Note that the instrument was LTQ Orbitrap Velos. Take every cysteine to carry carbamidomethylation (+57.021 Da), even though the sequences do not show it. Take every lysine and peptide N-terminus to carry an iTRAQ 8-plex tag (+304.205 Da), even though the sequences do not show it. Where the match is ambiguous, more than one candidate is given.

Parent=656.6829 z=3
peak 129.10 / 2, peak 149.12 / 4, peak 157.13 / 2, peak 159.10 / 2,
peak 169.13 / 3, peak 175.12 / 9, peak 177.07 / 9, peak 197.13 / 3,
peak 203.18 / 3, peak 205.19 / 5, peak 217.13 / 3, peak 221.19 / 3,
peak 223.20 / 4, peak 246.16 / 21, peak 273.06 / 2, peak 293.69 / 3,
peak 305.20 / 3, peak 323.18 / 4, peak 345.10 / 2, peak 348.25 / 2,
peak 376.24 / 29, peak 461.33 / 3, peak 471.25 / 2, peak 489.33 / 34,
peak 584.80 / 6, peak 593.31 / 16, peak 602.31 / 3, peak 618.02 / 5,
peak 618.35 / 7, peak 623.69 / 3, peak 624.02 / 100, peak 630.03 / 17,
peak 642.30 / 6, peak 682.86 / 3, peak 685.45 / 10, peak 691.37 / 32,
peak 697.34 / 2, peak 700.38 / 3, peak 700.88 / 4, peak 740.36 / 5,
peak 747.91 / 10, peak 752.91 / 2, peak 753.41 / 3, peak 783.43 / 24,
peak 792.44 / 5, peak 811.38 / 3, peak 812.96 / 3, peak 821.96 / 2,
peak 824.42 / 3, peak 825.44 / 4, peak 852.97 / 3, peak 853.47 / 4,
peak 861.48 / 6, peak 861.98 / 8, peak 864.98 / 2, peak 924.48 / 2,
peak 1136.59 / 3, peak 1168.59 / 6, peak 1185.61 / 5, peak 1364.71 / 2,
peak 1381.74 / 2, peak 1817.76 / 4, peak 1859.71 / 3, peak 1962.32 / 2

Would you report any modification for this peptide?
Yes, the peptide bears phosphorylation on S9.

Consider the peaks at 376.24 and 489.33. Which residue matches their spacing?
Gap of 113.09 observed, consistent with residue mass 113.08 for leucine or isoleucine (L/I).

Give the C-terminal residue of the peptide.
R, arginine.

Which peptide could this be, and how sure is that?
AIPVPFLNS[Phospho]RNEAR
Match probability: 0.99

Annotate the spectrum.
169.13 -> int. PV-CO, 175.12 -> y1, 197.13 -> int. PV, 246.16 -> y2, 323.18 -> y5++, 348.25 -> a1, 376.24 -> b1, 461.33 -> a2, 471.25 -> y8-H3PO4++, 489.33 -> b2, 593.31 -> y10-H3PO4++, 624.02 -> precursor-H3PO4+++, 642.30 -> y10++, 685.45 -> b4, 691.37 -> y12-H3PO4++, 740.36 -> y12++, 747.91 -> y13-H3PO4++, 812.96 -> b12-H3PO4++, 1185.61 -> y10-H3PO4, 1381.74 -> y12-H3PO4

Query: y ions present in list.
y1, y2, y5, y10 and y12.

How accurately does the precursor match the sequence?
The expected m/z is 656.6838, making the error -1.4 ppm.

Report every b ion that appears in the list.
b1, b2 and b4.

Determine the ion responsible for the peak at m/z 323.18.
The ion y5++ gives the peak at m/z 323.18; it corresponds to the last 5 residues (RNEAR), charge 2+.